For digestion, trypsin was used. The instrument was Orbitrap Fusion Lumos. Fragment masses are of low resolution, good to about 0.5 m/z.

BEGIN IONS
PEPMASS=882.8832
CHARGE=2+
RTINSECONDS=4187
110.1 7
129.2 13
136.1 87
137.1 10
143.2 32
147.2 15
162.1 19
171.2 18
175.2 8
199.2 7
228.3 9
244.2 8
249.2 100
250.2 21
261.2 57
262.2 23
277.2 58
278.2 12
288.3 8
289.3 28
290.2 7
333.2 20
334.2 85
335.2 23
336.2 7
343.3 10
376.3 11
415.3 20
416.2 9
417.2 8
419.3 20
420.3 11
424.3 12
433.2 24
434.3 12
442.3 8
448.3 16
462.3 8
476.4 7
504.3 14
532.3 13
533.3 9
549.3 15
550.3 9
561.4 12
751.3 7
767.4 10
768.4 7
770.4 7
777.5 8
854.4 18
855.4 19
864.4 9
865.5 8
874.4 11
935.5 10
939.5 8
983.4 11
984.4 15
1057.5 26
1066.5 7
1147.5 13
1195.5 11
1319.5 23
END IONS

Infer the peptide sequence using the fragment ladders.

From precursor m/z 882.8832 and charge 2+, the neutral mass comes to 1763.752 Da.

In the y series, reading runs from the C-terminus and begins at water plus a proton (19.018):
y1 147.2: +128.2 = K/Q
y2 262.2: +115.0 = D
y3 333.2: +71.0 = A
y4 462.3: +129.1 = E
y5 549.3: +87.0 = S
y 767.4: +218.1 = a gap consistent with A + F, or A + M(+15.99), or M + S
y 854.4: +87.0 = S
y 983.4: +129.0 = E
Whole peptide (MH+) minus the last y ion: 781.4 = an open gap

b series | from N-terminus | start H+ (1.007):
b2 277.2: +276.2 = a gap consistent with E + F, or E + M(+15.99), or L/I + Y
b3 334.2: +57.0 = G
b5 504.3: +170.1 = a gap consistent with A + V, or G + L/I

Given the precursor mass, the b ion at 504.3 and the y ion at 983.4 break bonds that are 278.1 apart: a gap consistent with D + Y, or F + M, or M + M(+15.99)

These steps get as far as [276.2]G[170.1][278.1]ES[218.1]SEAD(K/Q), leaving the gaps open.

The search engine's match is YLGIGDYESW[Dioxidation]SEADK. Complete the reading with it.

- YL: calculated 276.147, observed 276.2
- IG: calculated 170.106, observed 170.1
- DY: calculated 278.090, observed 278.1
- W[Dioxidation]: calculated 218.069, observed 218.1
Whole peptide: calculated 1763.753 Da, measured 1763.752.

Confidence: 90%
Peak assignments:
y1-H2O	129.2
y1	147.2
a2	249.2
y2	262.2
b2	277.2
y3	333.2
b3	334.2
a4	419.3
y4	462.3
a5	476.4
b5	504.3
y5-NH3	532.3
y5	549.3
y6	767.4
y7	854.4
y8	983.4